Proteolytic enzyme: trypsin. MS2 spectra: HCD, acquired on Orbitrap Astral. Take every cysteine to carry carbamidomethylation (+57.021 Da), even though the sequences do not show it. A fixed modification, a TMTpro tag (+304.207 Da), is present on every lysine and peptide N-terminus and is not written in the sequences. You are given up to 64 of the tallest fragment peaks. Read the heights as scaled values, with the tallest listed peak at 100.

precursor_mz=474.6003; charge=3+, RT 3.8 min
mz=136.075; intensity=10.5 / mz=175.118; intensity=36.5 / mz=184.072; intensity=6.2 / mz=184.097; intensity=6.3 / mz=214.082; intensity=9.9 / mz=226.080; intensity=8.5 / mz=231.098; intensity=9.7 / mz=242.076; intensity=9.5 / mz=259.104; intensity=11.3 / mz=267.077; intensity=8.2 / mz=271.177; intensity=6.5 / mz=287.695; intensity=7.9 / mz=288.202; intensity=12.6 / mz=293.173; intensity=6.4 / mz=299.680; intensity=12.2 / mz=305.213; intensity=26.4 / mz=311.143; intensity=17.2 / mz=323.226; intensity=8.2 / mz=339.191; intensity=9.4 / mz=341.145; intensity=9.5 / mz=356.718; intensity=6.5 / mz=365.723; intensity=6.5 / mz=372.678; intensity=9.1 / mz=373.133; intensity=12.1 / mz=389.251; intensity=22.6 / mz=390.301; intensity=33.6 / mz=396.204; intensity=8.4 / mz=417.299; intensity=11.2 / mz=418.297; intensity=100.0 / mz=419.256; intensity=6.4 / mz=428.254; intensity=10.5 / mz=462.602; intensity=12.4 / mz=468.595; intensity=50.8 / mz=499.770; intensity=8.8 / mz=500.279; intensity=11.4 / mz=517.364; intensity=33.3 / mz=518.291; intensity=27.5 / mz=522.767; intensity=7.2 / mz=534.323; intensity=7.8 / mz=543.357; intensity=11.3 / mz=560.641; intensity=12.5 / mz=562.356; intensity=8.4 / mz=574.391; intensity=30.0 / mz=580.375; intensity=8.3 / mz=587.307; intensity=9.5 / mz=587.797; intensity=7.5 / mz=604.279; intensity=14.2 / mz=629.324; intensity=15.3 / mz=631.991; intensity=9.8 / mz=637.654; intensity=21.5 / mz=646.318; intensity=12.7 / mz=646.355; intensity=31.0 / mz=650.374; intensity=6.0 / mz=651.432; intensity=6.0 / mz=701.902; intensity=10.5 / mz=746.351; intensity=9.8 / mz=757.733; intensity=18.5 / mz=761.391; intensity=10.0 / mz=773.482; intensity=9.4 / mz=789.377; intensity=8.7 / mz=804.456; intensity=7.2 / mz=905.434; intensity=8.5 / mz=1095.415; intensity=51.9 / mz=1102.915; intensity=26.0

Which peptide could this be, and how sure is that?
LVGSDQETLR, probability 99%

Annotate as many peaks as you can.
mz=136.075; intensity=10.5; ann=? / mz=175.118; intensity=36.5; ann=y1 / mz=184.072; intensity=6.2; ann=? / mz=184.097; intensity=6.3; ann=? / mz=214.082; intensity=9.9; ann=? / mz=226.080; intensity=8.5; ann=? / mz=231.098; intensity=9.7; ann=internal-ET / mz=242.076; intensity=9.5; ann=? / mz=259.104; intensity=11.3; ann=? / mz=267.077; intensity=8.2; ann=? / mz=271.177; intensity=6.5; ann=y2-NH3 / mz=287.695; intensity=7.9; ann=? / mz=288.202; intensity=12.6; ann=y2 / mz=293.173; intensity=6.4; ann=? / mz=299.680; intensity=12.2; ann=? / mz=305.213; intensity=26.4; ann=whole tag / mz=311.143; intensity=17.2; ann=? / mz=323.226; intensity=8.2; ann=? / mz=339.191; intensity=9.4; ann=? / mz=341.145; intensity=9.5; ann=? / mz=356.718; intensity=6.5; ann=? / mz=365.723; intensity=6.5; ann=? / mz=372.678; intensity=9.1; ann=y6-NH3^2+ / mz=373.133; intensity=12.1; ann=internal-DQE / mz=389.251; intensity=22.6; ann=y3 / mz=390.301; intensity=33.6; ann=a1 / mz=396.204; intensity=8.4; ann=? / mz=417.299; intensity=11.2; ann=? / mz=418.297; intensity=100.0; ann=b1 / mz=419.256; intensity=6.4; ann=? / mz=428.254; intensity=10.5; ann=? / mz=462.602; intensity=12.4; ann=? / mz=468.595; intensity=50.8; ann=precursor-H2O^3+ / mz=499.770; intensity=8.8; ann=? / mz=500.279; intensity=11.4; ann=y4-H2O / mz=517.364; intensity=33.3; ann=b2 / mz=518.291; intensity=27.5; ann=y4 / mz=522.767; intensity=7.2; ann=? / mz=534.323; intensity=7.8; ann=? / mz=543.357; intensity=11.3; ann=? / mz=560.641; intensity=12.5; ann=? / mz=562.356; intensity=8.4; ann=? / mz=574.391; intensity=30.0; ann=b3 / mz=580.375; intensity=8.3; ann=? / mz=587.307; intensity=9.5; ann=? / mz=587.797; intensity=7.5; ann=? / mz=604.279; intensity=14.2; ann=? / mz=629.324; intensity=15.3; ann=y5-NH3 / mz=631.991; intensity=9.8; ann=? / mz=637.654; intensity=21.5; ann=? / mz=646.318; intensity=12.7; ann=? / mz=646.355; intensity=31.0; ann=y5 / mz=650.374; intensity=6.0; ann=? / mz=651.432; intensity=6.0; ann=? / mz=701.902; intensity=10.5; ann=? / mz=746.351; intensity=9.8; ann=? / mz=757.733; intensity=18.5; ann=? / mz=761.391; intensity=10.0; ann=y6 / mz=773.482; intensity=9.4; ann=? / mz=789.377; intensity=8.7; ann=? / mz=804.456; intensity=7.2; ann=? / mz=905.434; intensity=8.5; ann=y8 / mz=1095.415; intensity=51.9; ann=? / mz=1102.915; intensity=26.0; ann=?

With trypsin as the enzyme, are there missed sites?
The peptide contains none.

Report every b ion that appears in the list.
b1, b2 and b3.

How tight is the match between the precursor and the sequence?
Taking 474.6022 as the calculated m/z, the error equals -3.9 ppm.